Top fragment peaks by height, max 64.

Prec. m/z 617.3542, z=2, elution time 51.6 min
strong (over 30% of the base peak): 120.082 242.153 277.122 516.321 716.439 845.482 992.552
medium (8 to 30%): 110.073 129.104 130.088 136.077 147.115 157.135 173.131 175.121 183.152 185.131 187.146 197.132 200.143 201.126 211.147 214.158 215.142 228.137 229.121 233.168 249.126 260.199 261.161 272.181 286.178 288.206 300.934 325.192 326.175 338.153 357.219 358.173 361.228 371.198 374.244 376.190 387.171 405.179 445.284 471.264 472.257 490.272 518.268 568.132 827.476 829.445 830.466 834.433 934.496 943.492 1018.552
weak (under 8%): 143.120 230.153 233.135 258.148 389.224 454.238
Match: AGIFEVTAANIK (near certain)
PTMs: none | Mass error: +14.1 ppm | Explained intensity: 68% | Bond coverage: 8 of 11 | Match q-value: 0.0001 | Neutral mass: 1232.694 Da | Order not fixed by the main ion series: A1-I3, V6-T7
Fragment annotation:
* 147.115 = y_1 +K
* 260.199 = y_2 +I
* 374.244 = y_3 +N
* 445.284 = y_4 +A
* 516.321 = y_5 +A
* 716.439 = y_7 +VT
* 845.482 = y_8 +E
* 992.552 = y_9 +F
* 242.153 = b_3 +AGI
* 389.224 = b_4 +F
* 518.268 = b_5 +E
* 129.104 = y_1-18
* 130.088 = y_1-17
* 357.219 = y_3-17
* 827.476 = y_8-18
* 214.158 = a_3
* 361.228 = a_4
* 490.272 = a_5
* 173.131 = VT-28 internal
* 200.143 = NI-28 internal
* 201.126 = VT internal
* 228.137 = NI internal
* 229.121 = EV internal
* 233.168 = IF-28 internal
* 249.126 = FE-28 internal
* 261.161 = IF internal
* 277.122 = FE internal
* 358.173 = TAAN internal
* 376.190 = FEV internal
* 120.082 = Imm-F

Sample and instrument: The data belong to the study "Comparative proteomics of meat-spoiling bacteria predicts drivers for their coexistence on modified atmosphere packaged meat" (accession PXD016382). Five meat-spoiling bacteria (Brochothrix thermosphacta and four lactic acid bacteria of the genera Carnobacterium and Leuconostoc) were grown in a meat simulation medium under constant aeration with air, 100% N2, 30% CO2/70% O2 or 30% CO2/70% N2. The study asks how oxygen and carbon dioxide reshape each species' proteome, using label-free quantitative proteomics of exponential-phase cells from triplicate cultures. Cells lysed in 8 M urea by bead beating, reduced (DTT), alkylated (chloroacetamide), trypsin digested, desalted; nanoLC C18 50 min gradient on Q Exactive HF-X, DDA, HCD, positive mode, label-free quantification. The sample: material: bacterial cells; medium: meat simulation medium; time: exponential growth phase. Cleaved with trypsin. Instrument used: Q Exactive HF-X. Fragmentation used: HCD.